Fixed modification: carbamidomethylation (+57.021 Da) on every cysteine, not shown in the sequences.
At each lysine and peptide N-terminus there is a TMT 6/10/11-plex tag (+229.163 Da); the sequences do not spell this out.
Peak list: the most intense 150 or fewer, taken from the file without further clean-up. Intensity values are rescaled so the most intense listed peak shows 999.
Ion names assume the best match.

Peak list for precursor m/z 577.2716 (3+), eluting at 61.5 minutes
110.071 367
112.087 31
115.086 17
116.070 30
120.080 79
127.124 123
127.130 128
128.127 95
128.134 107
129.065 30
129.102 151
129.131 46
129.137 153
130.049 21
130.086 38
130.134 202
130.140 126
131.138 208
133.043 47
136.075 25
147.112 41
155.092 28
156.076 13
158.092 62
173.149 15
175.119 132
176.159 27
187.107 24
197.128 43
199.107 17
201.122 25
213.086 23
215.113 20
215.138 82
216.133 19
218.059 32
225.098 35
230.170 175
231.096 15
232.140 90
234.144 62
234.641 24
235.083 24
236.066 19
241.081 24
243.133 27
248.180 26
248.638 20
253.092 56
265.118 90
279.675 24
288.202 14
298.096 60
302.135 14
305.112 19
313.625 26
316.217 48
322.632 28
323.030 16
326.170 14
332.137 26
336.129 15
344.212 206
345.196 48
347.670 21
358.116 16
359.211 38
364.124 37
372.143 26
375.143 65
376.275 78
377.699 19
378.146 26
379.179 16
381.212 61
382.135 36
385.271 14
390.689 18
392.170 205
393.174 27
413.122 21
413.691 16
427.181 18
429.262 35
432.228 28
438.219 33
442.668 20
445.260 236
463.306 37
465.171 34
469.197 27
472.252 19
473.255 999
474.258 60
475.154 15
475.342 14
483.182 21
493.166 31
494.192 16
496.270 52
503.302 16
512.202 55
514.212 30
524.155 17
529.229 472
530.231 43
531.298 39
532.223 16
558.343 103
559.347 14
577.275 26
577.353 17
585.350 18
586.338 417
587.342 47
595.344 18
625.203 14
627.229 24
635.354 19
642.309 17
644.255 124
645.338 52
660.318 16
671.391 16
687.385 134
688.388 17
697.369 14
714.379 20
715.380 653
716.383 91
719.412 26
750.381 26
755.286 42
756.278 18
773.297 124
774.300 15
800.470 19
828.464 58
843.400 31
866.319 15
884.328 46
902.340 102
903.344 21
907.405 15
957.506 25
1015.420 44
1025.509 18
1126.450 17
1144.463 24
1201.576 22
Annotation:
175.12,y1 +R
232.14,y2 +G
392.17,y3 +C
529.23,y4 +H
265.12,y4++
644.26,y5 +D
322.63,y5++
773.30,y6 +E
902.34,y7 +E
1015.42,y8 +I
1144.46,y9 +E
344.21,b1 +N
473.26,b2 +E
586.34,b3 +I
715.38,b4 +E
828.46,b5 +I
957.51,b6 +E
1201.58,b8 +ED
158.09,y1-NH3
215.11,y2-NH3
375.14,y3-NH3
512.20,y4-NH3
627.23,y5-NH3
313.63,y5-H2O++
755.29,y6-H2O
756.28,y6-NH3
378.15,y6-H2O++
884.33,y7-H2O
442.67,y7-H2O++
1126.45,y9-H2O
697.37,b4-H2O
316.22,a1
445.26,a2
558.34,a3
687.39,a4
800.47,a5
215.14,EI-CO internal
218.06,CG internal
225.10,DH-CO internal
243.13,EI internal
253.09,DH internal
298.10,HC internal
364.12,EDH-H2O internal
382.14,EDH internal
413.12,DHC internal
110.07,Imm-H
112.09,Imm-R-NH3
133.04,Imm-C(cam)
230.17,whole tag
127.12,tag reporter
127.13,tag reporter
128.13,tag reporter
128.13,tag reporter
129.13,tag reporter
129.14,tag reporter
130.13,tag reporter
130.14,tag reporter
131.14,tag reporter
393.17,y3 iso1
474.26,b2 iso1
530.23,y4 iso1
559.35,a3 iso1
587.34,b3 iso1
688.39,a4 iso1
716.38,b4 iso1
774.30,y6 iso1
903.34,y7 iso1
Ranked matches:
  NEIEIEEDHCGR | very high, 99%
Precursor mass error: -0.6 ppm | Share of listed intensity explained: 76% | Protein match: Kinesin-like protein KIF23 (KIF23, Q02241) | Organism: Homo sapiens | Precursor neutral mass: 1728.793 Da | Residues whose order the peaks leave open: none

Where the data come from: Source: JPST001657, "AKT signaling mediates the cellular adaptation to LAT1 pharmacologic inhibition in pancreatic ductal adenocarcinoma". The biological source of the sample is Homo sapiens. Sample conditions: strain: MIA PaCa-2; material: cells. The proteins had been digested by trypsin. The instrument was Q Exactive.